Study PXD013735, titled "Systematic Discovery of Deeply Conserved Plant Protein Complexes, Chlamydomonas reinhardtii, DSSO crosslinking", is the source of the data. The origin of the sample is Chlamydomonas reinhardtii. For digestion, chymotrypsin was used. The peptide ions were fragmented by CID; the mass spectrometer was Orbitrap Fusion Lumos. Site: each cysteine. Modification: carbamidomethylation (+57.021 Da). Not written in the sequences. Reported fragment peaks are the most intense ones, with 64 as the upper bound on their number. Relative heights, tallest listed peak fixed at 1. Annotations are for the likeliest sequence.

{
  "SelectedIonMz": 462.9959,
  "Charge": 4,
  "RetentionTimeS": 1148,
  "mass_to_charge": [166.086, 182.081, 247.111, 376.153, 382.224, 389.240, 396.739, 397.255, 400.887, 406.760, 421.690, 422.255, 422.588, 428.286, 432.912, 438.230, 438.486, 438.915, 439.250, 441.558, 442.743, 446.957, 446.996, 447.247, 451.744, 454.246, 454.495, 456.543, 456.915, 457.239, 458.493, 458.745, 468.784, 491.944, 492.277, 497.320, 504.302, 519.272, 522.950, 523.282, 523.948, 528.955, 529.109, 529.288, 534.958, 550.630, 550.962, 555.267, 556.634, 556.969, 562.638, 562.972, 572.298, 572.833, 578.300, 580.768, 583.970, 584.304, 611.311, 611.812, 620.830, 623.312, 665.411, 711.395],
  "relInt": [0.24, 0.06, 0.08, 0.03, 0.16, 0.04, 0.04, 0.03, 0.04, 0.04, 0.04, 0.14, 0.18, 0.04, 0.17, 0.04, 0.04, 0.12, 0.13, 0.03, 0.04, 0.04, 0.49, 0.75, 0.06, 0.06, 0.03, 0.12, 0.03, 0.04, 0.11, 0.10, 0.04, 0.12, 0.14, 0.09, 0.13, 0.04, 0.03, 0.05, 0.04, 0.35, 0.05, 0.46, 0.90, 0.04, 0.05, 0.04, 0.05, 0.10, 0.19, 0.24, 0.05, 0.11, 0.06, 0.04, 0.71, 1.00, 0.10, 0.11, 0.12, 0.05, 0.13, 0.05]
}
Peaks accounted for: 182.081: y1 | 468.784: y8++ | 504.302: y9++ | 572.833: y10++ | 382.224: y10+++ | 491.944: y13+++ | 534.958: y14+++ | 583.970: y15+++ | 438.230: y15++++ | 247.111: b2 | 376.153: b3 | 421.690: b7++ | 556.634: b15+++ | 446.996: p-CH4SO++++ | 458.493: p-H2O++++ | 447.247: p-CH4SO++++ isotope | 458.745: p-H2O++++ isotope | 492.277: y13+++ isotope | 556.969: b15+++ isotope | 584.304: y15+++ isotope
Leading candidate: VM[Oxidation]ESLEHATKRGAKIY
ID confidence: 0.90
Formula: C80H133N23O25S
Monoisotopic mass: 1847.9564 Da
Mass error: -1.0 ppm
Backbone bonds with an ion: 7 of 15
Measured neutral mass: 1847.954 Da